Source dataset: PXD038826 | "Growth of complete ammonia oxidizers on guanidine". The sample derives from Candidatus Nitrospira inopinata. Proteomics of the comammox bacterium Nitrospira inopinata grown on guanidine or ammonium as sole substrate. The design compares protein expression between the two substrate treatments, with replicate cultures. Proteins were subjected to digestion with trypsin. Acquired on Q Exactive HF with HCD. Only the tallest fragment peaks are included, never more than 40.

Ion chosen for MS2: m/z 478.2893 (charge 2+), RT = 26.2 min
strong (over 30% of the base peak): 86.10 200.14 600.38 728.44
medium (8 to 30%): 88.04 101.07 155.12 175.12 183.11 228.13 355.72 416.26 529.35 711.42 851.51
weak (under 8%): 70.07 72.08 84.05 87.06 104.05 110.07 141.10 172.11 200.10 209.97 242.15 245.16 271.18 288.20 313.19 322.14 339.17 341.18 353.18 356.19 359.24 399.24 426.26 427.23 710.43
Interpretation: NIQALGAIR
Reliability: 99%
Next best: -
Modifications: none | Chemical formula: C41H74N14O12 | Calculated monoisotopic mass: 954.5611 Da | Error: +3.1 ppm | Bond coverage: 7 of 8 | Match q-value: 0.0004 | Protein: Uncharacterized protein (NITINOP_1582, A0A0S4KTC6) | Location: 380-388 | Stretches of unproven order: N1-I2
Matched peaks: 175.12 y1; 288.20 y2; 359.24 y3; 416.26 y4; 529.35 y5; 600.38 y6; 728.44 y7; 228.13 b2; 356.19 b3; 427.23 b4; 271.18 y2-NH3; 399.24 y4-NH3; 711.42 y7-NH3; 339.17 b3-NH3; 87.06 a1; 200.14 a2; 172.11 internal-QA-CO; 200.10 internal-QA; 242.15 internal-IQ; 313.19 internal-IQA; 84.05 immonium Q-NH3; 86.10 immonium L/I; 101.07 immonium Q